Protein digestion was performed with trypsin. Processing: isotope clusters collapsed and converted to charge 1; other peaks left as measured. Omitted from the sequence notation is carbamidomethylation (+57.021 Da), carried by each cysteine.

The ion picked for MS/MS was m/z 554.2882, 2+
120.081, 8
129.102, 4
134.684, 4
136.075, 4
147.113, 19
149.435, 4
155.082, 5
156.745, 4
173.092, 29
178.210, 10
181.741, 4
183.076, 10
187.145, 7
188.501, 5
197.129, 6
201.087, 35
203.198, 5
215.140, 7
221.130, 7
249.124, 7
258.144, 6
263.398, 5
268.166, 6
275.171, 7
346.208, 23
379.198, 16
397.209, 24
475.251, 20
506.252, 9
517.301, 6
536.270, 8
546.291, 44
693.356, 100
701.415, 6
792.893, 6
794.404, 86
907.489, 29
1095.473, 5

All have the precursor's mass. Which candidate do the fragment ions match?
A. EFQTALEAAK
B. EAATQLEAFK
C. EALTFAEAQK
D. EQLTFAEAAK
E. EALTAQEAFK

C: EALTFAEAQK.

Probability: 0.99
Ion assignments: y1 +K 147.113, y2 +Q 275.171, y3 +A 346.208, y4 +E 475.251, y5 +A 546.291, y6 +F 693.356, y7 +T 794.404, y8 +L 907.489, b2 +EA 201.087, y1-H2O 129.102, y2-NH3 258.144, b2-H2O 183.076, b4-H2O 397.209, a2 173.092, internal LT-CO 187.145, internal LT-H2O 197.129, internal LT 215.140, internal TF-CO 221.130, internal TF 249.124, immonium F 120.081